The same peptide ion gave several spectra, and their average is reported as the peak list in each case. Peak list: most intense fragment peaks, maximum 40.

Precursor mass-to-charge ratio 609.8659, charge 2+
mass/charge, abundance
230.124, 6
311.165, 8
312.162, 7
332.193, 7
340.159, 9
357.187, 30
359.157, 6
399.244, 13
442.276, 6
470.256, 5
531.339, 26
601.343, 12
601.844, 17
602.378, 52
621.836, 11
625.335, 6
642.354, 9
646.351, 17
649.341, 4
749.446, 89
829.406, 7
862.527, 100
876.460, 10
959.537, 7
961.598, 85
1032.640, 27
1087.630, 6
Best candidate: WAVLFAASLLK
Reliability: high
Chemical formula: C61H95N13O13; Calculated monoisotopic mass: 1217.7172 Da; Share of listed intensity explained: 79%; Bond coverage: 7 of 10
Peak labels:
- 230.124: a2
- 332.193: int(LFA)
- 357.187: b3
- 531.339: y5
- 601.343: parent-NH3^2+
- 601.844: parent-NH3^2+ 13C
- 602.378: y6
- 749.446: y7
- 862.527: y8
- 959.537: b9
- 961.598: y9
- 1032.640: y10

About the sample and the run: The origin of the sample is Zea mays. How were the ions fragmented? By CID.